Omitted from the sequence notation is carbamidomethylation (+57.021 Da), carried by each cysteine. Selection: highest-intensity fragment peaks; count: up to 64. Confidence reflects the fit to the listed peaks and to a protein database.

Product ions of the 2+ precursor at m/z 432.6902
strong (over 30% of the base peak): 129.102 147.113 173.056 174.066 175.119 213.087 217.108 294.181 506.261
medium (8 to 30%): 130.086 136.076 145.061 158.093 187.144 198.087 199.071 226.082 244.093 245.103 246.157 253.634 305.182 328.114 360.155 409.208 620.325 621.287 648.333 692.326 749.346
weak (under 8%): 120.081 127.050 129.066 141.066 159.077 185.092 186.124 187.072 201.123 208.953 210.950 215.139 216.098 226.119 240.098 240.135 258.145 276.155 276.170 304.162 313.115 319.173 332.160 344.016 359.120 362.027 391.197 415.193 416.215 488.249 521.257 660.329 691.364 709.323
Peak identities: y1 = 147.113, y2 = 294.181, y3 = 409.208, y4 = 506.261, y4(2+) = 253.634, y5 = 621.287, y6 = 692.326, y7 = 749.346, b2 = 173.056, b3 = 244.093, b4 = 359.120, y1-18 = 129.102, y1-17 = 130.086, y2-18 = 276.170, y3-18 = 391.197, y4-18 = 488.249, b3-18 = 226.082, a2 = 145.061, a3 = 216.098, int. GA = 129.066, int. AD-28 = 159.077, int. DP-28 = 185.092, int. AD = 187.072, int. DP = 213.087, int. DPD = 328.114, int. PDF = 360.155, imm. F = 120.081
Assignment: N(deam)GADPDFK (prob. 99%)
Modified residues: deamidation on N1
Elemental formula: C37H53N9O15
Mass error: -0.3 ppm
Backbone bonds with an ion: 7 of 7
Organism: Homo sapiens
Order not fixed by the main ion series: none

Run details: Source organism: Homo sapiens. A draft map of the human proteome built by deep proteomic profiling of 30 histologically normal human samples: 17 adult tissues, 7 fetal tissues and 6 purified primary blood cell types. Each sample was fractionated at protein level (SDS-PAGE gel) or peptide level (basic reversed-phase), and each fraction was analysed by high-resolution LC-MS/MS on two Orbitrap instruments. Conditions of this sample: clinical group: histologically normal; time: fetal; material: liver; extract: basic reversed-phase peptide fractionation; method: basic reversed-phase fractionation, LTQ Orbitrap Elite; fraction: 14. For digestion, trypsin was used. Frag. method: HCD.